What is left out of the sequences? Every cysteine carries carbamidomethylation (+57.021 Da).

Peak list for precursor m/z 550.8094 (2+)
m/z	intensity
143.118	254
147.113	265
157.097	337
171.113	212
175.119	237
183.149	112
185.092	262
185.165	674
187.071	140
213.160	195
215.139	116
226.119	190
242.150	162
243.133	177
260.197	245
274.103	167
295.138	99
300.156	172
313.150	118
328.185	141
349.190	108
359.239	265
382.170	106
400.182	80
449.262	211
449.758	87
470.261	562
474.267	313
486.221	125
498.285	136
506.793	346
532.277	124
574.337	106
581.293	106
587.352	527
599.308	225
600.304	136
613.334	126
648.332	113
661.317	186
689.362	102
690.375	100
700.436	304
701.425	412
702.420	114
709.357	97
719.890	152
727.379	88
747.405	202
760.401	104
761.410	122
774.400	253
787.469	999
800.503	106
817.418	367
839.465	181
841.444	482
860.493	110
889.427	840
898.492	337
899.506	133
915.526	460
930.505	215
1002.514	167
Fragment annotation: 147.113 [y1 +K] | 260.197 [y2 +L] | 574.337 [y5 +GWA] | 689.362 [y6 +N(+0.98)] | 760.401 [y7 +A] | 817.418 [y8 +G] | 930.505 [y9 +L] | 171.113 [b2 +AV] | 143.118 [a2]
Candidates, best first:
  AVLGAN(+0.98)GWALK	probable, 90%
PTMs: deamidation on N6
Mass error: +1.5 ppm
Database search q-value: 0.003
Measured neutral mass: 1099.604 Da
Stretches of unproven order: A1-V2, G7-A9
Further peaks fit a co-eluting peptide: SPQSLLDLAR/2 at m/z 550.31, with 175.119 [y1] | 185.092 [b2] | 313.150 [b3] | 359.239 [y3] | 400.182 [b4] | 474.267 [y4] | 587.352 [y5] | 700.436 [y6] | 787.469 [y7] | 915.526 [y8]

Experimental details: organism=Bos taurus. Cleavage enzyme: trypsin. Note that the data were acquired on Q Exactive with HCD fragmentation.